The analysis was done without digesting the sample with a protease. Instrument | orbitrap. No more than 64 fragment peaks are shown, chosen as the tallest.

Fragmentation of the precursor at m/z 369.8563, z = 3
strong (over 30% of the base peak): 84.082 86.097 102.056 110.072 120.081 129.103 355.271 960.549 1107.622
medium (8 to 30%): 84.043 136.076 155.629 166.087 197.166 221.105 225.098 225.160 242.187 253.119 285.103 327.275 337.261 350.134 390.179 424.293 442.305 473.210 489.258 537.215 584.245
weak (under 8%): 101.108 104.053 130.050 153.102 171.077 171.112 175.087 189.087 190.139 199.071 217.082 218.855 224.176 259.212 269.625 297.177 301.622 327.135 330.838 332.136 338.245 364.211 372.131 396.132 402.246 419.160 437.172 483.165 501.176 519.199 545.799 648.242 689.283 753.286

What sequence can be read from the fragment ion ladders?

The 3+ precursor ion, m/z 369.8563, has neutral mass 1106.547 Da.

y ladder (C-terminus first), start = water + proton (19.018):
y1 166.087: +147.069 = F
y2 253.119: +87.032 = S
y3 390.179: +137.060 = H
y4 537.215: +147.036 = M(+15.99)
y6 753.286: +216.071 = a gap that fits D + T, or E + S (order open)
The whole peptide (MH+) lies 354.27 above the last y ion, matching a gap of unknown composition

Reading from the N-terminal end, the b series starts at a proton (1.007):
b2 242.187: +241.180 = a gap that fits K + L/I (order open)
b3 355.271: +113.084 = L/I
b4 442.305: +87.034 = S

Joining the ladders at b 442.305 and y 537.215: 129.04 = E

The steps fix [241.180 Da]LSEM(ox)HSF, where a mass stands for residues that they leave open. L is written for L/I.

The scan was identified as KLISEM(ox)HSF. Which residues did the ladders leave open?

- KL: calculated 241.179, observed 241.180
Calculated mass 1106.543 Da; observed 1106.547 Da.

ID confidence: 0.99
Marked peaks: 84.082 -> immonium K-NH3; 86.097 -> immonium L/I; 101.108 -> a(1); 102.056 -> immonium E; 104.053 -> immonium M; 110.072 -> immonium H; 120.081 -> immonium F; 166.087 -> y(1); 189.087 -> int(SE-CO); 199.071 -> int(SE-H2O); 217.082 -> int(SE); 224.176 -> b(2)-H2O; 225.098 -> int(HS); 225.160 -> b(2)-NH3; 242.187 -> b(2); 253.119 -> y(2); 285.103 -> int(M(ox)H); 327.275 -> a(3); 337.261 -> b(3)-H2O; 338.245 -> b(3)-NH3; 355.271 -> b(3); 390.179 -> y(3); 424.293 -> b(4)-H2O; 442.305 -> b(4); 501.176 -> int(SEM(ox)H); 519.199 -> y(4)-H2O; 537.215 -> y(4); 648.242 -> y(5)-H2O; 753.286 -> y(6)